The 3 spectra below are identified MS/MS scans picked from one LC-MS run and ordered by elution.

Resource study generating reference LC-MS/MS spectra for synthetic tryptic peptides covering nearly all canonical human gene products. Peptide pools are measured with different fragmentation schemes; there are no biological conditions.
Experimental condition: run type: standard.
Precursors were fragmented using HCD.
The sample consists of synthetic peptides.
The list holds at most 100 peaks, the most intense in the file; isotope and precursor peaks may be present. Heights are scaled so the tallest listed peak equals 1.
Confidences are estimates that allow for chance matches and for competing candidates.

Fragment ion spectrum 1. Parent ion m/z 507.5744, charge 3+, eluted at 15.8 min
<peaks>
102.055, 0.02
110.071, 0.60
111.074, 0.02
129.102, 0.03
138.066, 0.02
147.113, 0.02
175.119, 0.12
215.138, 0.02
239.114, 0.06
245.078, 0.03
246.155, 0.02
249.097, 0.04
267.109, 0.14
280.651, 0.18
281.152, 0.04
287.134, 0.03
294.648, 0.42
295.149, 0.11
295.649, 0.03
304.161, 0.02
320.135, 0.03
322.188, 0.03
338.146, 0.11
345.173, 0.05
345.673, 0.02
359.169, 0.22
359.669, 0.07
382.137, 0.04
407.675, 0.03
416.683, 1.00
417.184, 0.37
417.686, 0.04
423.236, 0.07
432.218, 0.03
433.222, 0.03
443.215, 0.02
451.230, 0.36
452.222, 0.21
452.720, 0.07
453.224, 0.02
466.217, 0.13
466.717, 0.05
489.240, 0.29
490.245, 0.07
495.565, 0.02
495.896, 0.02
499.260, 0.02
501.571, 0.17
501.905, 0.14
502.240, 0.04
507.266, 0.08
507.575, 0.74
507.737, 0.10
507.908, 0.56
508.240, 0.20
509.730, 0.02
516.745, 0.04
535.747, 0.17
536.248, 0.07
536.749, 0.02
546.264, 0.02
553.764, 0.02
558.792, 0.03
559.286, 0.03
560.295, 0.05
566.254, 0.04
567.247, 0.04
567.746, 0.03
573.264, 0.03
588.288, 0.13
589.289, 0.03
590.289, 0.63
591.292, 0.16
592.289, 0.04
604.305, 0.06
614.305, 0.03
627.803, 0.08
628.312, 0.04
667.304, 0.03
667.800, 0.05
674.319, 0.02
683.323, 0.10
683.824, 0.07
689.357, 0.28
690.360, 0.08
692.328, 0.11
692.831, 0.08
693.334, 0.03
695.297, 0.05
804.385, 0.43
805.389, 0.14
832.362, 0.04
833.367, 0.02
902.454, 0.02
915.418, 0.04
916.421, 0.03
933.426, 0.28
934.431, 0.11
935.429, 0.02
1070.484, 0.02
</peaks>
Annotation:
- 175.119: y1
- 304.161: y2
- 432.218: y3
- 489.240: y4
- 590.289: y5
- 689.357: y6
- 804.385: y7
- 933.426: y8
- 1070.484: y9
- 535.747: y9²⁺
- 627.803: y11²⁺
- 692.328: y12²⁺
- 267.109: b2
- 338.146: b3
- 451.230: b4
- 588.288: b5
- 294.648: b5²⁺
- 359.169: b6²⁺
- 832.362: b7
- 416.683: b7²⁺
- 466.217: b8²⁺
- 516.745: b9²⁺
- 287.134: y2-NH3
- 573.264: y5-NH3
- 915.418: y8-H2O
- 683.323: y12-H2O²⁺
- 249.097: b2-H2O
- 320.135: b3-H2O
- 407.675: b7-H2O²⁺
- 239.114: a2
- 423.236: a4
- 560.295: a5
- 501.571: p-H2O³⁺
- 507.575: p³⁺
- 245.078: internal ED
- 322.188: internal ALH
- 382.137: internal HED
- 102.055: imm E
- 110.071: imm H
- 111.074: imm H+i
- 295.149: b5²⁺+i
- 295.649: b5²⁺+2i
- 359.669: b6²⁺+i
- 417.184: b7²⁺+i
- 417.686: b7²⁺+2i
- 466.717: b8²⁺+i
- 490.245: y4+i
- 501.905: p-H2O³⁺+i
- 502.240: p-H2O³⁺+2i
- 507.908: p³⁺+i
- 508.240: p³⁺+2i
- 536.248: y9²⁺+i
- 536.749: y9²⁺+2i
- 589.289: b5+i
- 591.292: y5+i
- 683.824: y12-H2O²⁺+i
- 690.360: y6+i
- 692.831: y12²⁺+i
- 693.334: y12²⁺+2i
- 805.389: y7+i
- 833.367: b7+i
- 916.421: y8-H2O+i
- 934.431: y8+i
- 935.429: y8+2i
Proposed sequence: HEALHEDVTGQER - 0.99
Mass error: -0.1 ppm; Intensity explained: 86%; Cleavages seen: 12 of 12

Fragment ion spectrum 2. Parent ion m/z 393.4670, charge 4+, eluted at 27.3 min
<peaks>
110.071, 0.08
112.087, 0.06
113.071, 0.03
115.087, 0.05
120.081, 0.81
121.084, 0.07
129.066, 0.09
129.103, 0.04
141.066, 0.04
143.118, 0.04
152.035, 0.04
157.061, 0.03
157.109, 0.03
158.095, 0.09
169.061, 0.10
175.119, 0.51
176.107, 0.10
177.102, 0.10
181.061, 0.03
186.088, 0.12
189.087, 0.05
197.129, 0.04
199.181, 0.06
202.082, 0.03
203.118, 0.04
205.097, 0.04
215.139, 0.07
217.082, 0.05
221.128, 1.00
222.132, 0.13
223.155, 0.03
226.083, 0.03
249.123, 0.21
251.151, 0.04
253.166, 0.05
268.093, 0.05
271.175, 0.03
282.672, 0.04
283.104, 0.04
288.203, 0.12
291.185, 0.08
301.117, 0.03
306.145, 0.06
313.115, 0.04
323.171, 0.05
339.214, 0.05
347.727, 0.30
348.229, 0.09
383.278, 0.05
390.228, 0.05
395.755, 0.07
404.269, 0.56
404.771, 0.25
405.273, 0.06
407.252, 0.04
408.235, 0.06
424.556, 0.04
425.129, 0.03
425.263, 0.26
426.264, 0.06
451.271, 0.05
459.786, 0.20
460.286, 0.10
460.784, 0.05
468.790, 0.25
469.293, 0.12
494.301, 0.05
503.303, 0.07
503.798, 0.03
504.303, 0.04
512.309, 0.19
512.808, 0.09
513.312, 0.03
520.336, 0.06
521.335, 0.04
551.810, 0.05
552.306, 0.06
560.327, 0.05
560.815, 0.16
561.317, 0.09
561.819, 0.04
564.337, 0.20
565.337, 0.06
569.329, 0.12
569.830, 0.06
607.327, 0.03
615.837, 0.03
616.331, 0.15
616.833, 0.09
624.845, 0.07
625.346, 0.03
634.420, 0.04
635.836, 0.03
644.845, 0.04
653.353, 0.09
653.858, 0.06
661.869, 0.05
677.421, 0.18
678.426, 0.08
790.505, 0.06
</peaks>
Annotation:
- 175.119: y1
- 288.203: y2
- 425.263: y3
- 291.185: y4²⁺
- 347.727: y5²⁺
- 404.269: y6²⁺
- 468.790: y7²⁺
- 512.309: y8²⁺
- 569.329: y9²⁺
- 661.869: y11²⁺
- 249.123: b2
- 306.145: b3
- 157.109: y1-H2O
- 158.095: y1-NH3
- 271.175: y2-NH3
- 407.252: y3-H2O
- 408.235: y3-NH3
- 564.337: y4-NH3
- 282.672: y4-NH3²⁺
- 677.421: y5-NH3
- 339.214: y5-NH3²⁺
- 790.505: y6-NH3
- 395.755: y6-NH3²⁺
- 459.786: y7-H2O²⁺
- 503.303: y8-H2O²⁺
- 503.798: y8-NH3²⁺
- 560.327: y9-H2O²⁺
- 560.815: y9-NH3²⁺
- 624.845: y10-NH3²⁺
- 653.353: y11-NH3²⁺
- 221.128: a2
- 177.102: internal FG-CO
- 186.088: internal GQ
- 189.087: internal SE-CO
- 202.082: internal NS
- 205.097: internal FG
- 217.082: internal SE
- 223.155: internal HI-CO
- 251.151: internal HI
- 383.278: internal IIR
- 520.336: internal IIRH
- 110.071: imm H
- 112.087: imm R-NH3
- 120.081: imm F
- 121.084: imm F+i
- 222.132: a2+i
- 348.229: y5²⁺+i
- 404.771: y6²⁺+i
- 405.273: y6²⁺+2i
- 426.264: y3+i
- 460.286: y7-H2O²⁺+i
- 460.784: y7-H2O²⁺+2i
- 469.293: y7²⁺+i
- 504.303: y8-NH3²⁺+i
- 512.808: y8²⁺+i
- 513.312: y8²⁺+2i
- 521.335: internal IIRH+i
- 561.317: y9-NH3²⁺+i
- 561.819: y9-NH3²⁺+2i
- 565.337: y4-NH3+i
- 569.830: y9²⁺+i
- 625.346: y10-NH3²⁺+i
- 653.858: y11-NH3²⁺+i
- 678.426: y5-NH3+i
Proposed sequence: TFGQNSEIIRHIR - 0.99
Mass error: +0.8 ppm; Intensity explained: 81%; Cleavages seen: 11 of 12

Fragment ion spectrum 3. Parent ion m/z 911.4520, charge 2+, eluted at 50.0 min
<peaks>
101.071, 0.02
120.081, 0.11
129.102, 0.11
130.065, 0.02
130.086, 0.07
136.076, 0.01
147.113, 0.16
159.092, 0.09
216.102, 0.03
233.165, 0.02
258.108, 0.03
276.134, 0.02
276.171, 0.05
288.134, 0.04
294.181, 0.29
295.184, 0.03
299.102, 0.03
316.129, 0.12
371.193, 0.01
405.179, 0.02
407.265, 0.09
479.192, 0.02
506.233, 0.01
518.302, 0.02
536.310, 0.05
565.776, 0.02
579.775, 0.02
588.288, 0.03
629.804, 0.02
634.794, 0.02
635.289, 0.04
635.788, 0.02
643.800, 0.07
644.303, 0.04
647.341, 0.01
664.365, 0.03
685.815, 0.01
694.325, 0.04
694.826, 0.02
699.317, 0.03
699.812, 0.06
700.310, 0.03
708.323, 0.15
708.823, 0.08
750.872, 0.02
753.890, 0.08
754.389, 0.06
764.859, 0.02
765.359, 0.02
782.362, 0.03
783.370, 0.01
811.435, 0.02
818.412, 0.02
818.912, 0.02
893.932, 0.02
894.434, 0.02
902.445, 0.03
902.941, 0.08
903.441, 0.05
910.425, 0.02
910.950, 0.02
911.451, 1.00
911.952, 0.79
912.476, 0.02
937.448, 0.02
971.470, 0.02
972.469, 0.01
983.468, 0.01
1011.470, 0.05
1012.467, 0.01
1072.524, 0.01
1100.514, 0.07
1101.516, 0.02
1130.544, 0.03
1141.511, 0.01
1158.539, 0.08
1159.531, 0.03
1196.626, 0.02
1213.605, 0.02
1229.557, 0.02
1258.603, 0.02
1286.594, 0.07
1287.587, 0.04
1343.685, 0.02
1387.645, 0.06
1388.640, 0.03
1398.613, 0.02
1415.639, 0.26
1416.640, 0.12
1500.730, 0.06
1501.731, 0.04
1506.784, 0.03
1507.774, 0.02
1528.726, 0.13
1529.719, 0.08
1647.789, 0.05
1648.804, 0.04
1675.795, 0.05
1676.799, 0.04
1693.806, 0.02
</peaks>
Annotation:
- 147.113: y1
- 294.181: y2
- 407.265: y3
- 536.310: y4
- 664.365: y5
- 811.435: y6
- 1506.784: y11
- 753.890: y11²⁺
- 818.412: y12²⁺
- 316.129: b2
- 479.192: b3
- 782.362: b5
- 1011.470: b7
- 506.233: b7²⁺
- 1158.539: b8
- 579.775: b8²⁺
- 1286.594: b9
- 643.800: b9²⁺
- 1415.639: b10
- 708.323: b10²⁺
- 1528.726: b11
- 764.859: b11²⁺
- 1675.795: b12
- 129.102: y1-H2O
- 130.086: y1-NH3
- 276.171: y2-H2O
- 518.302: y4-H2O
- 647.341: y5-NH3
- 1141.511: b8-NH3
- 634.794: b9-H2O²⁺
- 635.289: b9-NH3²⁺
- 1398.613: b10-NH3
- 699.317: b10-H2O²⁺
- 699.812: b10-NH3²⁺
- 288.134: a2
- 983.468: a7
- 1130.544: a8
- 1258.603: a9
- 1387.645: a10
- 1500.730: a11
- 1647.789: a12
- 902.445: p-H2O²⁺
- 902.941: p-NH3²⁺
- 911.451: p²⁺
- 258.108: internal QE
- 276.134: internal FQ
- 371.193: internal QEL
- 405.179: internal FQE
- 101.071: imm Q
- 120.081: imm F
- 136.076: imm Y
- 159.092: imm W
- 295.184: y2+i
- 635.788: b9-NH3²⁺+i
- 644.303: b9²⁺+i
- 700.310: b10-NH3²⁺+i
- 708.823: b10²⁺+i
- 754.389: y11²⁺+i
- 765.359: b11²⁺+i
- 783.370: b5+i
- 818.912: y12²⁺+i
- 903.441: p-NH3²⁺+i
- 911.952: p²⁺+i
- 1012.467: b7+i
- 1287.587: b9+i
- 1388.640: a10+i
- 1416.640: b10+i
- 1501.731: a11+i
- 1529.719: b11+i
- 1648.804: a12+i
- 1676.799: b12+i
Proposed sequence: WEYFRQTFQELFK - 0.99
Mass error: +0.5 ppm; Intensity explained: 90%; Cleavages seen: 10 of 12